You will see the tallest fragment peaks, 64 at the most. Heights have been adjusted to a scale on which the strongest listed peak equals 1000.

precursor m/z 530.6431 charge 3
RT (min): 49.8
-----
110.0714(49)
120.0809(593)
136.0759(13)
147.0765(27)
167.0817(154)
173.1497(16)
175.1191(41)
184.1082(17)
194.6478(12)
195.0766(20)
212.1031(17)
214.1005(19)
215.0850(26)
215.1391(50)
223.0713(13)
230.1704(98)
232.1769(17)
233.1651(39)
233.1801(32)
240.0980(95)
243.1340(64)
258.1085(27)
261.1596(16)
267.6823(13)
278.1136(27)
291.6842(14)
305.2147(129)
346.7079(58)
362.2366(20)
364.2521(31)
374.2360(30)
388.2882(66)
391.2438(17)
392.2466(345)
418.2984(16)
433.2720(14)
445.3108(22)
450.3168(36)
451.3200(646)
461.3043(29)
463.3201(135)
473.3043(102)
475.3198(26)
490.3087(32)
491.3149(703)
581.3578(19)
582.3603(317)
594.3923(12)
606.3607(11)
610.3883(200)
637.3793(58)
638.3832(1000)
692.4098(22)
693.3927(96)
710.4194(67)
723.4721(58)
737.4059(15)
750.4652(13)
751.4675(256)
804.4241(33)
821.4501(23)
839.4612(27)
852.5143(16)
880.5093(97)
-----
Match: (tmtpro)-SVFLEQMK(tmtpro) (0.99)
Intensity explained: 82% | Bond coverage: 7 of 7 | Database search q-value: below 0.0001 | From protein: eIF5-mimic protein 2 (BZW1, Q7L1Q6) | Species: Homo sapiens | Measured neutral mass: 1588.907 Da | Stretches of unproven order: none
Fragment matches:
  451.32 y1+
  582.36 y2+
  291.68 y2++
  710.42 y3+
  839.46 y4+
  392.25 b1+
  491.31 b2+
  638.38 b3+
  751.47 b4+
  880.51 b5+
  692.41 y3-H2O+
  693.39 y3-NH3+
  821.45 y4-H2O+
  473.30 b2-H2O+
  364.25 a1+
  463.32 a2+
  610.39 a3+
  723.47 a4+
  852.51 a5+
  215.14 int. LE-CO
  233.17 int. FL-CO
  240.10 int. EQ-H2O
  243.13 int. LE
  258.11 int. EQ
  261.16 int. FL
  120.08 imm F
  305.21 whole tag

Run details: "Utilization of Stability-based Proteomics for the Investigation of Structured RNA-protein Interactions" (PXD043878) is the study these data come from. The sample analysed here came from Homo sapiens. The proteins had been digested by trypsin. Data were collected with HCD fragmentation on Orbitrap Exploris 480.